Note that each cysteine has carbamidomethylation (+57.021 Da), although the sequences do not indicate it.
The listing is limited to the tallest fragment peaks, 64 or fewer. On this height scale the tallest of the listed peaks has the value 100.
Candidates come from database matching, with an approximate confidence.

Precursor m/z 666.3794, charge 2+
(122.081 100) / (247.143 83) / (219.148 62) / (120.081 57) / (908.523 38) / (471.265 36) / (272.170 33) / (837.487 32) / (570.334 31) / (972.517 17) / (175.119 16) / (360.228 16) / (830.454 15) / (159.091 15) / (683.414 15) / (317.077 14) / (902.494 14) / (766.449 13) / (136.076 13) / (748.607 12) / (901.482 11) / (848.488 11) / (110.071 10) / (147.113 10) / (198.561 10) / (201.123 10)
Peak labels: 175.119 (y1), 272.170 (y2), 471.265 (y4), 570.334 (y5), 683.414 (y6), 830.454 (y7), 901.482 (y8), 972.517 (y9), 247.143 (b2), 360.228 (b3), 766.449 (y7-CH4SO), 837.487 (y8-CH4SO), 908.523 (y9-CH4SO), 219.148 (a2), 120.081 (imm(F))
What it could be:
1) VFLAAM[Oxidation]LVAQPR (confidence 0.99)
Modified residues: oxidation on M6
Elemental formula: C61H102N16O15S
Mass error: +0.8 ppm
Matched intensity: 68%
Cleavages seen: 9 of 11
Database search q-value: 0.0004

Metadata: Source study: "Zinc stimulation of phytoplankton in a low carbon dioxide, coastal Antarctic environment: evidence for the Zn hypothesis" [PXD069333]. Recorded for this sample: organism: marine phytoplankton community (marine metagenome); material: seawater particulate biomass on GFF filter; setting: coastal Antarctic surface ocean, shipboard incubation; treatment: zinc. Proteolytic enzyme: trypsin. The mass spectrometer used for acquisition was Orbitrap Fusion.